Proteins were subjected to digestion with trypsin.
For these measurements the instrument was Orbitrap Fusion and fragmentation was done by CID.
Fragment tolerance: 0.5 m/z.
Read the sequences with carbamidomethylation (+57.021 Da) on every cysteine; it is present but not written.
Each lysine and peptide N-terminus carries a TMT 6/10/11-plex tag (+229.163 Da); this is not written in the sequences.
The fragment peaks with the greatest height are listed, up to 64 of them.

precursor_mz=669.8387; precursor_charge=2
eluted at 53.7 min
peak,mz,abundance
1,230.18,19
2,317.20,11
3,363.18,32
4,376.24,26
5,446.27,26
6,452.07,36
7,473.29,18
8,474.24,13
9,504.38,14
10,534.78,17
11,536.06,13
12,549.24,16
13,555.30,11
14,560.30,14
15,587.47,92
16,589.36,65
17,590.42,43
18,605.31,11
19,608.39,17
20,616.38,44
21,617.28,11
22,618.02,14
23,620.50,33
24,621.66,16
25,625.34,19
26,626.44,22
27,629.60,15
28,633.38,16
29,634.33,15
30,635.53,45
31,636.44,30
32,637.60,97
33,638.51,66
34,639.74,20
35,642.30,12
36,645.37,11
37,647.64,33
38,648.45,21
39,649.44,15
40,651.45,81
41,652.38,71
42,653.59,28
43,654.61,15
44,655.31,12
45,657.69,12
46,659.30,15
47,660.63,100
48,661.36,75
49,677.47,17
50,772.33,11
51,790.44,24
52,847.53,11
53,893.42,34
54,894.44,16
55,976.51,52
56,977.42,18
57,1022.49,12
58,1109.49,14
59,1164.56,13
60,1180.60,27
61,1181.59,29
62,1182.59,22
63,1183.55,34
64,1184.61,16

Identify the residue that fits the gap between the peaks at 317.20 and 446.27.
Here the gap is 129.07, a match for glutamate (E) with its residue mass of 129.04.

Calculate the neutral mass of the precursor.
The calculation (m/z − 1.00728) × 2 returns 1337.663 Da.

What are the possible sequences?
SEGSSIGESTR (99%)

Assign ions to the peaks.
363.18  y3
549.24  y5
893.42  y9
1022.49  y10
317.20  b1
446.27  b2
677.47  b5
790.44  b6
847.53  b7
976.51  b8
1164.56  b10
645.37  y6-NH3
659.30  b5-H2O
772.33  b6-H2O
660.63  p-H2O++
894.44  y9 M+1
977.42  b8 M+1

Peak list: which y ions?
y3, y5, y9 and y10.